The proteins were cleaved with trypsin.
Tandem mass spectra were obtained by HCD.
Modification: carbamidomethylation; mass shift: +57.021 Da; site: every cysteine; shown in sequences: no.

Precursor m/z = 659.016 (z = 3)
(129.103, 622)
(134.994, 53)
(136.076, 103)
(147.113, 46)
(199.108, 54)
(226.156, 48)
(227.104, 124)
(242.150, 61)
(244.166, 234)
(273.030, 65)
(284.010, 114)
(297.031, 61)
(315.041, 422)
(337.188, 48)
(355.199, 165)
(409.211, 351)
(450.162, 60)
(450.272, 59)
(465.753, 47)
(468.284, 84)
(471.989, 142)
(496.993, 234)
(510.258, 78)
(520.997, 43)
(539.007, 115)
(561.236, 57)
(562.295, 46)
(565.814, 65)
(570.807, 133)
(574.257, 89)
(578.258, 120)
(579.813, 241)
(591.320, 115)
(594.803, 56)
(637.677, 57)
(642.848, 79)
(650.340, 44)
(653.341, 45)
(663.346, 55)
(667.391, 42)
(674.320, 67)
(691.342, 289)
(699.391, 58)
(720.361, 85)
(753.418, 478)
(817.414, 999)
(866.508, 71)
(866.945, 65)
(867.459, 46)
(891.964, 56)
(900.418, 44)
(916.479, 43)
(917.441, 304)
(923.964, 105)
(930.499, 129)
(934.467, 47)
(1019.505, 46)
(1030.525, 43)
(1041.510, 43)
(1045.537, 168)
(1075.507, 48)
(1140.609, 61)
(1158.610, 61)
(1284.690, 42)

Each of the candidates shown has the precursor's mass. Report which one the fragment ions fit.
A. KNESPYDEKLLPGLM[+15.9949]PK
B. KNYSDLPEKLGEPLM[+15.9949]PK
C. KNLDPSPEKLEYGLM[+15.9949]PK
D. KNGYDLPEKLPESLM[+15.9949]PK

D fits best. Totals of matched b and y ions: 4 for A, 4 for B, 4 for C and 19 for D.

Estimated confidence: 99%
What each peak is: 817.414 [y(7)] | 129.103 [y(1)-H2O] | 753.418 [y(7)-CH4SO] | 409.211 [y(7)²⁺] | 917.441 [b(8)] | 691.342 [b(6)] | 579.813 [b(10)²⁺] | 244.166 [y(2)] | 1045.537 [b(9)] | 355.199 [internal-PEK] | 570.807 [b(10)-H2O²⁺] | 930.499 [y(8)] | 227.104 [internal-PE] | 578.258 [b(5)] | 591.320 [y(5)] | 923.964 [y(16)²⁺] | 136.076 [imm. Y] | 574.257 [internal-PESLM[+15.9949]] | 720.361 [y(6)] | 468.284 [internal-LPEK] | 642.848 [y(11)²⁺] | 674.320 [b(6)-NH3] | 866.945 [y(15)²⁺] | 1158.610 [b(10)] | 1140.609 [b(10)-H2O] | 450.162 [internal-NGYD] | 699.391 [y(12)²⁺] | 561.236 [b(5)-NH3] | 637.677 [precursor-CH4SO³⁺] | 891.964 [y(16)-CH4SO²⁺] | 663.346 [a(6)] | 199.108 [internal-PE-CO] | 226.156 [y(2)-H2O] | 337.188 [internal-PEK-H2O] | 465.753 [y(8)²⁺] | 147.113 [y(1)] | 653.341 [precursor-NH3³⁺] | 900.418 [b(8)-NH3] | 667.391 [y(12)-CH4SO²⁺] | 1284.690 [y(11)]